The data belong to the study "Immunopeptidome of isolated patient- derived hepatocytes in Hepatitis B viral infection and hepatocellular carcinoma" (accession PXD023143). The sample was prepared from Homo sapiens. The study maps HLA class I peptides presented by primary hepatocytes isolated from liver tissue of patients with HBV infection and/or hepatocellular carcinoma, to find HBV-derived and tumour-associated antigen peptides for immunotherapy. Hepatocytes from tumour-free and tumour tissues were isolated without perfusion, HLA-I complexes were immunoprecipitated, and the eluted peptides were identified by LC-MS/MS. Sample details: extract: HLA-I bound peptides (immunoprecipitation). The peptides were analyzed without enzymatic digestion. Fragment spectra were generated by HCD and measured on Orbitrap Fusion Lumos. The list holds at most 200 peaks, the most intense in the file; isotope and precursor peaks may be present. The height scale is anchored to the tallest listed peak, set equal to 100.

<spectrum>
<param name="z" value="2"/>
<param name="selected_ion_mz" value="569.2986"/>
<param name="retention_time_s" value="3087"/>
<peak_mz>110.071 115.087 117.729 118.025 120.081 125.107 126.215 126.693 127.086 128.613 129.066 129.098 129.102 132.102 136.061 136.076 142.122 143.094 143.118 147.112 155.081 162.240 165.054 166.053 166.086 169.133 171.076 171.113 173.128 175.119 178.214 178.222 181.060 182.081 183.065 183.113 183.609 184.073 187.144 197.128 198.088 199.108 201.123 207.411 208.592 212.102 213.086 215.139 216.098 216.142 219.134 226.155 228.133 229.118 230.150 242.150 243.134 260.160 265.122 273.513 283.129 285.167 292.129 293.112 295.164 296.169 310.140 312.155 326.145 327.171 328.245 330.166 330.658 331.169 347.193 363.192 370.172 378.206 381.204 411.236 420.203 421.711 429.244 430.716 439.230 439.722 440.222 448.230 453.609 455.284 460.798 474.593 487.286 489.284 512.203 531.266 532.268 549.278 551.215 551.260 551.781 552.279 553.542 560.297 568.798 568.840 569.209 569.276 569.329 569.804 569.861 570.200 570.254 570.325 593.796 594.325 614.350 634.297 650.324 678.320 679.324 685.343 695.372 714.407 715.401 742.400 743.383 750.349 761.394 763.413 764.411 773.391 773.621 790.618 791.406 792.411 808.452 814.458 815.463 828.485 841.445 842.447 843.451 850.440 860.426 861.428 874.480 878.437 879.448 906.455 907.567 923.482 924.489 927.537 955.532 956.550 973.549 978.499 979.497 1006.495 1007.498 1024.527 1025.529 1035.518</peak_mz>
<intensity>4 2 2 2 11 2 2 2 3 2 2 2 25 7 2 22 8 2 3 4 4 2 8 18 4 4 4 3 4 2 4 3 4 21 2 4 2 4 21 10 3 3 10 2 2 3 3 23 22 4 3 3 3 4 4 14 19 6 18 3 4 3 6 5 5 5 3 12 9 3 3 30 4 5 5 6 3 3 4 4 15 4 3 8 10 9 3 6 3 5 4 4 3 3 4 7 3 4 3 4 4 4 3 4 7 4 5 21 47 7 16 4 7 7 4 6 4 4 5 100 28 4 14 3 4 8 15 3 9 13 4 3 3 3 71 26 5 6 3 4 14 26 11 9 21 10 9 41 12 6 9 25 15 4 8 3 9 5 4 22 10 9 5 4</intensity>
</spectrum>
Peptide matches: {"RQYTEISQL": "99%"}
Modified residues: none
Chemical formula: C49H80N14O17
Calculated mass: 1136.5826 Da
Share of listed intensity explained: 39%
Backbone bonds with an ion: 7 of 8
Source protein: FERM domain-containing protein 4B (FRMD4B, Q9Y2L6)
Location: 995-1003
Species: Homo sapiens
Measured neutral mass: 1136.583 Da
Marked peaks:
mz,ion
132.102,y1
260.160,y2
347.193,y3
285.167,b2
448.230,b3
549.278,b4
678.320,b5
791.406,b6
878.437,b7
439.722,b7^2+
1006.495,b8
242.150,y2-H2O
243.134,y2-NH3
330.166,y3-NH3
531.266,b4-H2O
330.658,b5-H2O^2+
773.391,b6-H2O
860.426,b7-H2O
430.716,b7-H2O^2+
650.324,a5
763.413,a6
850.440,a7
978.499,a8
560.297,precursor-H2O^2+
136.076,Imm-Y
331.169,y3-NH3 isotope
440.222,b7^2+ isotope
532.268,b4-H2O isotope
679.324,b5 isotope
764.411,a6 isotope
792.411,b6 isotope
861.428,b7-H2O isotope
879.448,b7 isotope
979.497,a8 isotope
1007.498,b8 isotope
Probable co-eluting peptide: LTDITKGVQY (2+, m/z 569.31): y1 182.081, b2 215.139, y2 310.140, y5 594.325, y6 695.372, y7 808.452, b8 828.485, y8 923.482, y9 1024.527